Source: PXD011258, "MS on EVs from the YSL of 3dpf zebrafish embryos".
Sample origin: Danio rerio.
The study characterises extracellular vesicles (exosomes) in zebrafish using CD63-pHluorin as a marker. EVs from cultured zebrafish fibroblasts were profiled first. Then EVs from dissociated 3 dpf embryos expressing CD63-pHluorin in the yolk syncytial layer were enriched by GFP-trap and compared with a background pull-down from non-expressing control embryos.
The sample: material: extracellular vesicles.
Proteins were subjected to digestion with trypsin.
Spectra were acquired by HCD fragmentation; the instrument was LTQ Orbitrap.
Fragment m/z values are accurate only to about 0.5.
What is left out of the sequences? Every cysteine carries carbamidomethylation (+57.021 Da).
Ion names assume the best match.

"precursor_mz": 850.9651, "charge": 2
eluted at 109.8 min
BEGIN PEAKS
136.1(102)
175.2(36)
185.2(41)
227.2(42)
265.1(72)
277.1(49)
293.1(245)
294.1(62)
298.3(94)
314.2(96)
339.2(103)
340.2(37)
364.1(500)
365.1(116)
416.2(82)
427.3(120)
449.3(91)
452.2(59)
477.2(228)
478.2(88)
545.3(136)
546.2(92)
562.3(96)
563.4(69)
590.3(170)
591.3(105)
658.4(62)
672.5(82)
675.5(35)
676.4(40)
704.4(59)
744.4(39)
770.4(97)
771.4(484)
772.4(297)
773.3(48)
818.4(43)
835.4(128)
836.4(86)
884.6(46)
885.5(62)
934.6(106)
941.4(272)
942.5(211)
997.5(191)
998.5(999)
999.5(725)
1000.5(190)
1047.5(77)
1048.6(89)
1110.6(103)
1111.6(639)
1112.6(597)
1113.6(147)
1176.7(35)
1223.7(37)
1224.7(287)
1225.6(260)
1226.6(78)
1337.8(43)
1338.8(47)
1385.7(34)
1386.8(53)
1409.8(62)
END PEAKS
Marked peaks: 175.2 (y1) | 265.1 (a2) | 293.1 (b2) | 364.1 (b3) | 365.1 (b3 isotope) | 416.2 (y4) | 449.3 (a4) | 477.2 (b4) | 478.2 (b4 isotope) | 545.3 (y5) | 562.3 (a5) | 590.3 (b5) | 675.5 (a6) | 771.4 (y7) | 772.4 (y7 isotope) | 884.6 (y8) | 941.4 (y9) | 998.5 (y10) | 999.5 (y10 isotope) | 1111.6 (y11) | 1224.7 (y12) | 1225.6 (y12 isotope) | 1337.8 (y13)
Call: YEALLLGGLPQ(deam)EGLAR
Probability: 0.98
Modified residues: deamidation on Q11 | Chemical formula: C77H125N19O24 | Monoisotopic mass: 1699.9145 Da | Mass error: +0.7 ppm | Bond coverage: 11 of 15 | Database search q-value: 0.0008 | Precursor neutral mass: 1699.916 Da